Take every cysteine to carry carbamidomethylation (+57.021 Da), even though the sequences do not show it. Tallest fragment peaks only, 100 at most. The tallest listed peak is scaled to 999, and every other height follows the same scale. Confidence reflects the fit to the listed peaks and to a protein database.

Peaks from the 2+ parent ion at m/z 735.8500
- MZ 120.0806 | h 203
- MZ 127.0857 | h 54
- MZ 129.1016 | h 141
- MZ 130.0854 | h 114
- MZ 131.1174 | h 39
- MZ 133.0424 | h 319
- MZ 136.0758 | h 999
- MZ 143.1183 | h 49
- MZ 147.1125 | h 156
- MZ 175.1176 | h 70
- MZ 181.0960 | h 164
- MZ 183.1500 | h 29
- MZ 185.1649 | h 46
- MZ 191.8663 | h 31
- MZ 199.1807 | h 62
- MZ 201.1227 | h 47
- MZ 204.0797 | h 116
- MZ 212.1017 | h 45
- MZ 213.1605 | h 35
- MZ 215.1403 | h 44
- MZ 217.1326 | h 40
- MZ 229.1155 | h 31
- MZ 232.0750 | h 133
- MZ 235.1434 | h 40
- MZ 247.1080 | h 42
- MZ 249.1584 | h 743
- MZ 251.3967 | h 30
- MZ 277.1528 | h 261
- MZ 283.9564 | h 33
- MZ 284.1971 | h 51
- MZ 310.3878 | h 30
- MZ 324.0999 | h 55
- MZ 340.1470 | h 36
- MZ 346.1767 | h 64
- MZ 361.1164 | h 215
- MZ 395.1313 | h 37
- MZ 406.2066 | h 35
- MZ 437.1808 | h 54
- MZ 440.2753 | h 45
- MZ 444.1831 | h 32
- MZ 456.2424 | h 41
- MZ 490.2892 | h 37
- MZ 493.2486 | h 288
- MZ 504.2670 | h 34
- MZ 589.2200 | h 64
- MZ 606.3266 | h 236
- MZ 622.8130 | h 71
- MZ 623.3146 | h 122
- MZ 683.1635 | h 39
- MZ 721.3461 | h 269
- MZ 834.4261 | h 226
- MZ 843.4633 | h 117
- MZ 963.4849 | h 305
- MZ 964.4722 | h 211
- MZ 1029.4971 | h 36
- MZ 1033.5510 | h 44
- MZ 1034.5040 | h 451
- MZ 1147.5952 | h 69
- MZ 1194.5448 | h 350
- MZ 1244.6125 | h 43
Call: IYCAELDLSQMK (prob. 99%)
Modified residues: only the fixed ones; Formula: C63H103N15O21S2; Theoretical neutral mass: 1469.6894 Da; Taxon: Saccharomyces cerevisiae
Assigned peaks:
  147.1125 y1
  406.2066 y3
  493.2486 y4
  606.3266 y5
  721.3461 y6
  834.4261 y7
  963.4849 y8
  1034.5040 y9
  1194.5448 y10
  277.1528 b2
  437.1808 b3
  129.1016 y1-H2O
  130.0854 y1-NH3
  249.1584 a2
  201.1227 int LS
  204.0797 int CA-CO
  229.1155 int LD
  232.0750 int CA
  324.0999 int YC
  361.1164 int CAE
  133.0424 Imm-C(cam)
  136.0758 Imm-Y

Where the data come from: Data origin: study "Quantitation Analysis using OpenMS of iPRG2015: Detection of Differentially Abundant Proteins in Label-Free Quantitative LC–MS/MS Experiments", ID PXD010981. Origin (species): Saccharomyces cerevisiae. Experimental condition: strain: S288c (ATCC 204508); material: tryptic digest of whole cells with spiked-in protein digests; spike-in mixture: sample 1. The proteins had been digested by trypsin. The instrument was Q Exactive, and the fragmentation method was HCD.